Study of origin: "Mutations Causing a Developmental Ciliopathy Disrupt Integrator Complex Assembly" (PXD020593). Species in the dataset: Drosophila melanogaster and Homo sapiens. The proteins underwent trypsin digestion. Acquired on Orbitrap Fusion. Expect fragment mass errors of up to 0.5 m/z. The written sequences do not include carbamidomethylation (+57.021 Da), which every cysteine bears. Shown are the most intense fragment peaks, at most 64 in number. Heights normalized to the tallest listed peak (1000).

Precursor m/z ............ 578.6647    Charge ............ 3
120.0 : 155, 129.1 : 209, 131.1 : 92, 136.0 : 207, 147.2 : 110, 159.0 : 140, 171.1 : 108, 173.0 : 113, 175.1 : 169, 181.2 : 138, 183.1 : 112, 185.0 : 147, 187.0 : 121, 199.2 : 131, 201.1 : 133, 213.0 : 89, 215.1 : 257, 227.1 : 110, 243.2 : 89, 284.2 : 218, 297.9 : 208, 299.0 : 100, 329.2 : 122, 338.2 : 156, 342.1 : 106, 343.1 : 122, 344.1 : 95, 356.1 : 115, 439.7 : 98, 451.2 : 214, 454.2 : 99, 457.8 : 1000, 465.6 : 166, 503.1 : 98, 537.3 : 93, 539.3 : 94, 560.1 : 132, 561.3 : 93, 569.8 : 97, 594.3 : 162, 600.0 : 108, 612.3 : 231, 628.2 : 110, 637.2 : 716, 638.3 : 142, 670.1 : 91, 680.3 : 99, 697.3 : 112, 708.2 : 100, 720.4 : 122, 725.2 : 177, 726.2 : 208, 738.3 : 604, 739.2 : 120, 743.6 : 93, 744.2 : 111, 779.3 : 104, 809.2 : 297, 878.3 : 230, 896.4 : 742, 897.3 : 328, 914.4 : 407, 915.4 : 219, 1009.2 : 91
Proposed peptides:
* LGLVTQLLSATGELYR [firm, 99%]
Formula: C78H132N20O24
Precursor mass error: -0.0 ppm
Matched intensity: 39%
Cleavages seen: 10 of 15
Protein: LD23158p (Dmel\CG2247, Q9VYW5)
Protein's organism: Drosophila melanogaster
Precursor neutral mass: 1732.972 Da
Order taken from the database: L1-G2, V4-Q6, G12-E13
Annotated peaks: 175.1 [y1+], 338.2 [y2+], 451.2 [y3+], 637.2 [y5+], 738.3 [y6+], 809.2 [y7+], 896.4 [y8+], 726.2 [y13++], 171.1 [b2+], 284.2 [b3+], 612.3 [b6+], 594.3 [b6-H2O+], 136.0 [Imm-Y], 638.3 [y5+ M+1], 739.2 [y6+ M+1], 897.3 [y8+ M+1]